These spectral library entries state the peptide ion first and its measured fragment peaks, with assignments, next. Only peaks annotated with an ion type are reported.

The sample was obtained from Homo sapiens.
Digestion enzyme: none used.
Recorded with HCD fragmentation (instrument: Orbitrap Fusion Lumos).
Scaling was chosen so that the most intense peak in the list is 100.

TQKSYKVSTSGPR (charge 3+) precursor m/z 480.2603
- 127.087(15.9) (int GP-28)
- 155.081(6.0) (int GP)
- 175.119(8.1) (y1)
- 230.114(30.4) (b2)
- 329.193(9.0) (y3)
- 368.703(6.7) (b6^2+)
- 416.224(21.9) (y4)
- 418.237(13.3) (b7^2+)
- 474.252(7.3) (parent-18^3+)
- 478.265(6.6) (int SYKV)
- 497.768(8.7) (y9^2+)
- 507.291(11.1) (int KSYK)
- 517.273(32.8) (y5)
- 541.286(22.8) (y10^2+)
- 586.292(7.8) (y6-18)
- 590.293(6.3) (b5-18)
- 596.325(5.6) (y11-18^2+)
- 596.826(8.8) (y11-17^2+)
- 604.305(100.0) (y6)
- 605.331(58.9) (y11^2+)
- 660.855(7.3) (y12-17^2+)
- 703.375(42.9) (y7)
- 831.469(10.6) (y8)
- 994.533(6.3) (y9)
- 1081.562(11.2) (y10)
Estimated confidence: 0.99

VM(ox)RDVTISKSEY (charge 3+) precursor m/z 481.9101
- 136.076(44.7) (imm. Y)
- 182.081(24.8) (y1)
- 259.623(29.4) (b4^2+)
- 309.156(8.5) (b5^2+)
- 350.676(18.4) (b6-18^2+)
- 359.681(11.0) (b6^2+)
- 432.207(18.1) (int SKSE)
- 454.238(19.1) (b4-64)
- 490.243(15.4) (a4)
- 518.238(44.7) (b4)
- 526.250(15.6) (y4)
- 553.308(11.0) (b5-64)
- 589.313(17.2) (a5)
- 595.272(8.8) (y5-18)
- 599.305(11.0) (y10^2+)
- 613.282(100.0) (y5)
- 617.308(58.2) (b5)
- 654.357(12.1) (b6-64)
- 672.826(9.9) (y11^2+)
- 690.360(9.0) (a6)
- 700.346(29.4) (b6-18)
- 718.352(48.7) (b6)
- 726.367(39.2) (y6)
- 827.411(11.7) (y7)
Estimated confidence: 0.99

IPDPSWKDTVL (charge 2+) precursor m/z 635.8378
- 132.102(22.4) (y1)
- 183.149(23.1) (a2)
- 211.144(17.1) (b2)
- 231.170(12.0) (y2)
- 326.171(32.2) (b3)
- 473.256(54.8) (y8^2+)
- 511.751(10.0) (b9-18^2+)
- 520.755(10.9) (b9^2+)
- 570.293(12.0) (b10^2+)
- 575.339(11.6) (y5)
- 579.296(62.2) (y10^2+)
- 614.294(13.7) (int PSWKD)
- 715.337(13.6) (int PSWKDT)
- 761.418(10.3) (y6)
- 848.452(11.3) (y7)
- 939.457(12.2) (b8)
- 945.504(100.0) (y8)
- 1060.532(24.4) (y9)
- 1157.588(21.5) (y10)
Estimated confidence: 0.99

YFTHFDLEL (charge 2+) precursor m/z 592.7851
- 110.071(19.9) (imm. H)
- 120.081(35.8) (imm. F)
- 132.102(88.8) (y1)
- 136.076(75.2) (imm. Y)
- 239.113(8.9) (int TH)
- 243.134(74.0) (y2-18)
- 283.144(33.1) (a2)
- 285.134(6.9) (int HF)
- 311.139(6.4) (b2)
- 356.217(9.1) (y3-18)
- 386.182(15.6) (int FTH)
- 400.162(17.4) (int HFD)
- 406.173(16.7) (b6^2+)
- 501.210(30.4) (int THFD)
- 513.245(11.4) (int HFDL)
- 521.250(14.7) (a4)
- 549.245(22.5) (b4)
- 668.319(10.4) (a5)
- 696.317(20.6) (b5)
- 793.332(9.5) (b6-18)
- 811.341(100.0) (b6)
- 874.432(5.5) (y7)
- 896.430(32.5) (a7)
- 906.410(18.7) (b7-18)
- 924.424(64.4) (b7)
- 1025.469(14.7) (a8)
- 1035.455(7.3) (b8-18)
- 1053.468(52.0) (b8)
Estimated confidence: 0.99

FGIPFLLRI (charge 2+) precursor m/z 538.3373
- 120.081(4.8) (imm. F)
- 177.102(1.7) (a2)
- 205.097(10.6) (b2)
- 211.144(1.1) (int IP)
- 217.133(7.6) (int PF-28)
- 245.129(5.6) (int PF)
- 288.203(1.9) (y2)
- 318.180(2.2) (b3)
- 358.212(2.5) (int IPF)
- 379.749(40.4) (y6^2+)
- 401.287(4.5) (y3)
- 514.371(16.2) (y4)
- 627.399(2.1) (int PFLLR)
- 661.440(18.3) (y5)
- 741.468(2.7) (y6-17)
- 758.492(100.0) (y6)
- 871.576(1.4) (y7)
- 928.598(4.7) (y8)
Estimated confidence: 0.99

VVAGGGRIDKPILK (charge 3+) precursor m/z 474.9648
- 129.102(7.9) (y1-18)
- 130.086(1.7) (y1-17)
- 147.113(4.1) (y1)
- 171.149(40.1) (a2)
- 183.149(3.5) (int PI-28)
- 199.144(13.9) (b2)
- 211.144(2.5) (int PI)
- 242.186(1.8) (a3)
- 260.197(8.2) (y2)
- 470.334(3.9) (y4)
- 568.351(1.4) (y11-18^2+)
- 577.357(14.8) (y11^2+)
- 598.429(6.8) (y5)
- 603.870(7.8) (y12-18^2+)
- 612.875(100.0) (y12^2+)
- 653.404(1.3) (y13-18^2+)
- 662.410(20.3) (y13^2+)
Estimated confidence: 0.99